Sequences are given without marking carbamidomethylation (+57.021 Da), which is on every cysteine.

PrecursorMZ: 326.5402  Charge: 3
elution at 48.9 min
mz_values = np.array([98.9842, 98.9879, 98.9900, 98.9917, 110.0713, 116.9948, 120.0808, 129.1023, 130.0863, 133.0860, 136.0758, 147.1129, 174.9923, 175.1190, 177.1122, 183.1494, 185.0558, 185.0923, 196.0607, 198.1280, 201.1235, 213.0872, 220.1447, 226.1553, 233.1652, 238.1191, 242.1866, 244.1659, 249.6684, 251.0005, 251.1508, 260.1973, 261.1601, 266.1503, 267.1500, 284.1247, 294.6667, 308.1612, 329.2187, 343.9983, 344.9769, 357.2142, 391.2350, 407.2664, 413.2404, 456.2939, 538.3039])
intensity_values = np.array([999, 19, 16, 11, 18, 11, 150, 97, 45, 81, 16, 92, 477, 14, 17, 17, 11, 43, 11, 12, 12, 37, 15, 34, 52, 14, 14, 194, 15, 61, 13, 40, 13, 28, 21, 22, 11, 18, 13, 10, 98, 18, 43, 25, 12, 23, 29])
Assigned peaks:
120.0808  F immonium
129.1023  y1-H2O
130.0863  y1-NH3
147.1129  y1
242.1866  b2
260.1973  y2
329.2187  a3
357.2142  b3
407.2664  y3
Putative peptide: LKDLTFLK
Match probability: 0.90
PTMs: none; Formula: C47H80N10O12; Precursor mass error: +3.1 ppm; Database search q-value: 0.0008; Measured neutral mass: 976.599 Da

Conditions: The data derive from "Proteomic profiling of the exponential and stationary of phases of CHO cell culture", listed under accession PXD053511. The specimen is from Cricetulus griseus. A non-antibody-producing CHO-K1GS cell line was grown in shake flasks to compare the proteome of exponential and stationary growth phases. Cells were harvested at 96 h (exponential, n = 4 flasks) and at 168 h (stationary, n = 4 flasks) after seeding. The digesting enzyme was trypsin. Fragmentation was carried out by HCD, with Orbitrap Eclipse as the instrument.